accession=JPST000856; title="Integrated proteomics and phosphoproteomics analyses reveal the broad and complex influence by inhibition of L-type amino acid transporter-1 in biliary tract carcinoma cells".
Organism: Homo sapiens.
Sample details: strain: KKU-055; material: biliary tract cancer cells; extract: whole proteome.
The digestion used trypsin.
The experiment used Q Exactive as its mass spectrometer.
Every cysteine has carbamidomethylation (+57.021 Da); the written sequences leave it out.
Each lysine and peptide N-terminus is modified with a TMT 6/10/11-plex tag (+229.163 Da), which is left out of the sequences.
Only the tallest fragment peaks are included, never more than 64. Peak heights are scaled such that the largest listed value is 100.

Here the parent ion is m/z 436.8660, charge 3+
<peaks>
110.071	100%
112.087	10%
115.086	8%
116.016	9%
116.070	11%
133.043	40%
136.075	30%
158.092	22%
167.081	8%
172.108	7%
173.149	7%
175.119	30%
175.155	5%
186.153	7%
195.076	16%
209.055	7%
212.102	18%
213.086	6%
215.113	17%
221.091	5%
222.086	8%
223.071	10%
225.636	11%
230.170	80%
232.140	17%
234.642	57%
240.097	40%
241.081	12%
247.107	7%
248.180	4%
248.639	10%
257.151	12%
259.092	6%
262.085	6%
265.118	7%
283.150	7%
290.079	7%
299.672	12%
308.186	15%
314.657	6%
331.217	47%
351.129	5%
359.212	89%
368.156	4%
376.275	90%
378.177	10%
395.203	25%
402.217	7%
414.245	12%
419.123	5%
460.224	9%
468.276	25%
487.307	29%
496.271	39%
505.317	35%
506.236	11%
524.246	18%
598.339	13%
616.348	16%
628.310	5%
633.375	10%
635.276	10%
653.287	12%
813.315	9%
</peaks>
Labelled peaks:
110.071: immonium H
112.087: immonium R-NH3
133.043: immonium C(cam)
136.075: immonium Y
158.092: y1-NH3
175.119: y1
215.113: y2-NH3
221.091: internal-YG
230.170: tag ion
232.140: y2
241.081: internal-EE-H2O
248.639: b2^2
259.092: internal-EE
262.085: internal-CE-CO
290.079: internal-CE
331.217: a1
359.212: b1
378.177: y3-NH3
395.203: y3
419.123: internal-CEE
468.276: a2
496.271: b2
506.236: y4-H2O
524.246: y4
628.310: a3
635.276: y5-H2O
653.287: y5
813.315: y6
Call: EHCEEYGR
Assignment confidence: 99%
Elemental formula: C51[13C]4H82N15[15N]O19S
Calculated monoisotopic mass: 1307.5767 Da
Precursor mass error: -0.4 ppm
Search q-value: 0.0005
From protein: RNA-splicing ligase RtcB homolog (RTCB, Q9Y3I0)
Position in protein: 191-198
Species: Homo sapiens
Measured neutral mass: 1307.576 Da
Order not fixed by the main ion series: none